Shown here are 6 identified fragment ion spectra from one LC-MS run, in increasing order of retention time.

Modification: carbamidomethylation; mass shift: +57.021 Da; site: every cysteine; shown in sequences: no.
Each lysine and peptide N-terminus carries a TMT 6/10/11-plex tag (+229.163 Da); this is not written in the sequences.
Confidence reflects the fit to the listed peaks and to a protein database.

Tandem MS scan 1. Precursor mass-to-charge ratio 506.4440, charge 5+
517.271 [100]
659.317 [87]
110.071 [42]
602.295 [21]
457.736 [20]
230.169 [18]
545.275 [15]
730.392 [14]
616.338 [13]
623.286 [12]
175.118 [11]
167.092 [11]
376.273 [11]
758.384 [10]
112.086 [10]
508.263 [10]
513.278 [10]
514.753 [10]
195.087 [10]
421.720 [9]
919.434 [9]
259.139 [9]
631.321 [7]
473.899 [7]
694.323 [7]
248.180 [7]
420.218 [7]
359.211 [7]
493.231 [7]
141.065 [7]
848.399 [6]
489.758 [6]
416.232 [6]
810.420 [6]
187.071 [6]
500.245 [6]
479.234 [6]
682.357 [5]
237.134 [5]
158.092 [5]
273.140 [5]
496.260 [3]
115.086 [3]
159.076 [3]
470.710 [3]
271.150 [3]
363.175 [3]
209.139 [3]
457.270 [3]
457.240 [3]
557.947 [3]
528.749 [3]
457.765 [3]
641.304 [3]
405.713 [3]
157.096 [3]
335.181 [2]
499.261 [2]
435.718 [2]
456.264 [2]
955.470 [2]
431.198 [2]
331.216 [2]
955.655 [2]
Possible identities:
1) EGEGGVADGGRPGT[+79.9663]PAGHVPSASR picked at isotope +1 | 0.99
Backbone bonds with an ion: 12 of 23
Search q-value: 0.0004
Protein: MYND-type domain-containing protein (CHLRE_02g087000v5, A0A2K3E0Z5)
Position in protein: 1048-1071
Organism: Chlamydomonas reinhardtii
Neutral mass: 2527.184 Da (M+1 peak)
Residues the ladder does not order: A7-T14, P15-A16, G17-H18, S21-S23
Labelled peaks:
ion	m/z
y1	175.118
y4	420.218
y5	517.271
y5++	259.139
y6	616.338
y8	810.420
y8++	405.713
y10++	489.758
b1	359.211
b2	416.232
b3	545.275
b4	602.295
b5	659.317
b6	758.384
y1-NH3	158.092
y5-H2O	499.261
y5-NH3	500.245
b5-H2O	641.304
a1	331.216
a5	631.321
a6	730.392
int SA-H2O	141.065
int GV	157.096
int SA	159.076
int GH-CO	167.092
int GE	187.071
int GH	195.087
int HV-CO	209.139
int HV	237.134
int GGR	271.150
int PAGH	363.175
imm H	110.071
imm R-NH3	112.086
intact tag	230.169

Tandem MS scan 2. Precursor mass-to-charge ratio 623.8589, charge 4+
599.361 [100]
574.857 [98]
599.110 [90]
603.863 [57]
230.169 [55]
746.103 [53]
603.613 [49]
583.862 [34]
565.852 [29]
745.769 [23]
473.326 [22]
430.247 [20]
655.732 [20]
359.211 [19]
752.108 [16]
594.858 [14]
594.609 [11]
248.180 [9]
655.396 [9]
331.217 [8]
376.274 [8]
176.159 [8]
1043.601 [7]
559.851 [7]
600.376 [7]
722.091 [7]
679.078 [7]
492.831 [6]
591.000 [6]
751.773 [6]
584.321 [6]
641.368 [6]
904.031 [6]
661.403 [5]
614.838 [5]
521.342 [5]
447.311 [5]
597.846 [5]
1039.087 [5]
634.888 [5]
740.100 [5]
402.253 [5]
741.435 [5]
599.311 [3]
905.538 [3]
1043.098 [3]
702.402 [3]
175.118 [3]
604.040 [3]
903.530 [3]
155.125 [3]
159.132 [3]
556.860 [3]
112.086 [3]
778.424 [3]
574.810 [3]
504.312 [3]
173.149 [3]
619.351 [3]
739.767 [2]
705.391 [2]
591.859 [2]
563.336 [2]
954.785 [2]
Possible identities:
1) EAPGPSKS[+79.9663]SAGPGKPK picked at isotope +1 | 0.90
Backbone bonds with an ion: 10 of 15
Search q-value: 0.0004
Protein: Dynein regulatory complex subunit 2 (DRC2, A8JB22)
Position in protein: 423-438
Organism: Chlamydomonas reinhardtii
Neutral mass: 2491.406 Da (M+1 peak)
Residues the ladder does not order: P3-G4, P5-K7, P12-K14
Labelled peaks:
ion	m/z
y1	376.274
y2	473.326
y5++	492.831
y6++	521.342
y7++	556.860
y8++	600.376
b1	359.211
b2	430.247
b4	584.321
b7++	563.336
y8-NH3++	591.859
y9-H3PO4++	634.888
b8-H3PO4++	597.846
b11-H3PO4++	705.391
a1	331.217
a2	402.253
parent-H3PO4++++	599.110
parent-NH3++++	619.351
intact tag	230.169
parent-H3PO4++++ isotope	599.361

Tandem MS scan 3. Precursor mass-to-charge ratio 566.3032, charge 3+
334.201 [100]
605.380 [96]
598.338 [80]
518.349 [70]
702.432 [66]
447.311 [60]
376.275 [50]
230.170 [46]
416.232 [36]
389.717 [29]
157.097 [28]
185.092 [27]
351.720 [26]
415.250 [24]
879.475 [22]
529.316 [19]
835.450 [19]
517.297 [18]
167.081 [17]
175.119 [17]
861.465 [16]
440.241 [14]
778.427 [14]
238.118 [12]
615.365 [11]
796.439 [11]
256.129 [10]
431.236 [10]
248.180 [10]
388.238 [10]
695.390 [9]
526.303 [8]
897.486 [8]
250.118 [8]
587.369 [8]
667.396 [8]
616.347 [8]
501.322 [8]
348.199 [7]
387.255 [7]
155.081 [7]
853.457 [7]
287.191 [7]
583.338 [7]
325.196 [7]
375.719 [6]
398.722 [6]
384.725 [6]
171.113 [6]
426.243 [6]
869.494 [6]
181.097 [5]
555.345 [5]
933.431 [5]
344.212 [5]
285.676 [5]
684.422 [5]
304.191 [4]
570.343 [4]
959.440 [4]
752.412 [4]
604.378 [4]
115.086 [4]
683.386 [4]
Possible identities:
1) GELS[+79.9663]PTTPSAAK | 0.95
Backbone bonds with an ion: 8 of 11
Protein: EF-hand domain-containing protein (CHLRE_02g141700v5, A0A2K3E450)
Position in protein: 229-240
Organism: Chlamydomonas reinhardtii
Neutral mass: 1695.888 Da
Residues the ladder does not order: S4-T7
Labelled peaks:
ion	m/z
y1	376.275
y2	447.311
y3	518.349
y4	605.380
y5	702.432
y5++	351.720
b1	287.191
b2	416.232
b3	529.316
y4-H2O	587.369
y5-H2O	684.422
b4-H3PO4	598.338
b5-H3PO4	695.390
b6-H3PO4	796.439
b7-H3PO4	897.486
a2	388.238
a3	501.322
int PS-CO	157.097
int PS-H2O	167.081
int PS	185.092
int PSA-H2O	238.118
int PSA	256.129
intact tag	230.170

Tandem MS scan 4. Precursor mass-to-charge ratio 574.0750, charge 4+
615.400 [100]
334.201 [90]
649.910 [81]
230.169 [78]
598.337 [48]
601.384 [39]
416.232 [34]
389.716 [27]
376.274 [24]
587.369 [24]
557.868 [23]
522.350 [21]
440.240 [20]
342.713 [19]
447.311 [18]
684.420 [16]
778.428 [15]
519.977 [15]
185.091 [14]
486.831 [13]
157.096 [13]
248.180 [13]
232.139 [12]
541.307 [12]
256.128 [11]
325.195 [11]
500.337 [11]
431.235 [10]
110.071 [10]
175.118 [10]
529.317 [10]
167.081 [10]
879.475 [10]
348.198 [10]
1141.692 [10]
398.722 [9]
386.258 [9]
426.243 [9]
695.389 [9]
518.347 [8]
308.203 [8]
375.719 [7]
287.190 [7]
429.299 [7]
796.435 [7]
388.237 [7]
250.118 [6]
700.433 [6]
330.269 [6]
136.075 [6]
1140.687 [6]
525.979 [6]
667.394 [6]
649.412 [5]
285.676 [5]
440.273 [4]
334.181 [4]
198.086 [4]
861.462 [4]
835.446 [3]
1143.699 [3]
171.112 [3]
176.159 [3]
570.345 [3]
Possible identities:
1) GELS[+79.9663]PTTPSAAKPAAK | 0.99
Backbone bonds with an ion: 13 of 15
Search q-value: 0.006
Protein: EF-hand domain-containing protein (CHLRE_02g141700v5, A0A2K3E450)
Position in protein: 229-244
Organism: Chlamydomonas reinhardtii
Neutral mass: 2292.271 Da
Residues the ladder does not order: S4-T6
Labelled peaks:
ion	m/z
y1	376.274
y2	447.311
y3	518.347
y4	615.400
y4++	308.203
y5++	486.831
y6++	522.350
y7++	557.868
y8++	601.384
y9++	649.910
y10++	700.433
b1	287.190
b2	416.232
b3	529.317
y2-H2O	429.299
y3-H2O	500.337
b4-H3PO4	598.337
b5-H3PO4	695.389
b6-H3PO4	796.435
a2	388.237
int PS-CO	157.096
int PS-H2O	167.081
int PS	185.091
int PSA	256.128
int SAAK	587.369
int PSAAK	684.420
intact tag	230.169

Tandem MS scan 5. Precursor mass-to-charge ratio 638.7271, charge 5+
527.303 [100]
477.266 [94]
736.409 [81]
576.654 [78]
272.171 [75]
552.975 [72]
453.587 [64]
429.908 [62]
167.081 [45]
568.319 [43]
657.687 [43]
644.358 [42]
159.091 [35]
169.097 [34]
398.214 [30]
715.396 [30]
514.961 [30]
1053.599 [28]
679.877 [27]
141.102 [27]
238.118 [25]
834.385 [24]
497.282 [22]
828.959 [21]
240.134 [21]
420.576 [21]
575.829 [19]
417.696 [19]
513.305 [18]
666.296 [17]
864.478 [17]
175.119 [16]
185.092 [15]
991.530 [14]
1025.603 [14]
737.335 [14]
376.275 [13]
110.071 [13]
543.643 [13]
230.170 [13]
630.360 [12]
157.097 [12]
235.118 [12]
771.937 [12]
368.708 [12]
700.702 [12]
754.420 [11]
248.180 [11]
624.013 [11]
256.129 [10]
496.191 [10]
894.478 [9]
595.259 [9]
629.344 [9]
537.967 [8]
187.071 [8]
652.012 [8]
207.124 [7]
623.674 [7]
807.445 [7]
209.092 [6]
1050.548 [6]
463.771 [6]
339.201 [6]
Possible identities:
1) NRPGTAGAVPHAALNAWGEPSAPAAVGS[+79.9663]PR picked at isotope +1 | 0.99
Backbone bonds with an ion: 17 of 29
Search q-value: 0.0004
Protein: Uncharacterized protein (CHLRE_09g389150v5, A0A2K3DDM6)
Position in protein: 66-95
Organism: Chlamydomonas reinhardtii
Neutral mass: 3188.599 Da (M+1 peak)
Residues the ladder does not order: N1-V9, W17-G18, P20-A22, G27-S28
Labelled peaks:
ion	m/z
y1	175.119
y2	272.171
y4	496.191
y5	595.259
y6	666.296
y7	737.335
y8	834.385
y8++	417.696
b9	1053.599
b9++	527.303
b10++	575.829
b11++	644.358
b11+++	429.908
b12++	679.877
b12+++	453.587
b13++	715.396
b13+++	477.266
b14++	771.937
b14+++	514.961
b15++	828.959
b15+++	552.975
b16++	864.478
b16+++	576.654
b18+++	657.687
b19++	1050.548
b19+++	700.702
y4-H3PO4	398.214
y5-H3PO4	497.282
y6-H3PO4	568.319
y8-H3PO4	736.409
y8-H3PO4++	368.708
y9-H3PO4	807.445
y10-H3PO4	894.478
y11-H3PO4	991.530
a9	1025.603
int AP-CO	141.102
int VG	157.097
int PS-H2O	167.081
int AP	169.097
int PS	185.092
int GE	187.071
int PH-CO	207.124
int PH	235.118
int PGT-H2O	238.118
int APA	240.134
int PGT	256.129
int PAAV	339.201
imm H	110.071
imm W	159.091
intact tag	230.170

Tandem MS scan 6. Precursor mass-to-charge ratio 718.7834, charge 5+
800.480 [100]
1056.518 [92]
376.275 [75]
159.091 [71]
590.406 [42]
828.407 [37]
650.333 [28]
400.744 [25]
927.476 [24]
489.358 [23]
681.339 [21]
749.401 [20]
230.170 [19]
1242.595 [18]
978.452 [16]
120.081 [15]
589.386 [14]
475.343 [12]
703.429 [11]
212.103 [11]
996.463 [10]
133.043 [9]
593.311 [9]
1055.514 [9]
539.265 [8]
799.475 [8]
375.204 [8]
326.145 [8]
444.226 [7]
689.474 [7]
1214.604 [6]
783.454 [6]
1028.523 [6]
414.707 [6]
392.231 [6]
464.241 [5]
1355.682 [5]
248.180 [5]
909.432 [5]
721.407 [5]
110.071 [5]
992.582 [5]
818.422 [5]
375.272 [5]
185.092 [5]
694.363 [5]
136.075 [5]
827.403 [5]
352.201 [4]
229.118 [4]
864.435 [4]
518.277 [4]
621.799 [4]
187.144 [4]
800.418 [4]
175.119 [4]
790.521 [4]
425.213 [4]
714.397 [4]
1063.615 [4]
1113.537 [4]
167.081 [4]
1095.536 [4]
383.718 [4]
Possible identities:
1) TFN[+0.9840]GVCSVASATTVTGTTNEALLASDTVTLK picked at isotope +1 | 0.90
Backbone bonds with an ion: 13 of 30
Neutral mass: 3588.881 Da (M+1 peak)
Residues the ladder does not order: T1-N3, A9-L23, S25-D26
Labelled peaks:
ion	m/z
y1	376.275
y2	489.358
y3	590.406
y4	689.474
y5	790.521
y7	992.582
y8	1063.615
b3	593.311
b4	650.333
b5	749.401
b6	909.432
b7	996.463
b8	1095.536
b7-H2O	978.452
a5	721.407
imm F	120.081
imm C(cam)	133.043
intact tag	230.170

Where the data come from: The sample was sourced from Chlamydomonas reinhardtii. The study asks how the kinase CDKL5 (LF5) is activated by LF2 and how its loss changes cilia in Chlamydomonas. Purified flagella from wild type and lf5 mutant cells, along with CDKL5 mutant and rescued strains, were compared by TMT-labelled proteomics and phosphoproteomics. Each run holds a TMT mix of several strains. Sample details: method: TMT 6-plex, Q Exactive Plus. Proteolysis: trypsin. Fragmentation mode: HCD.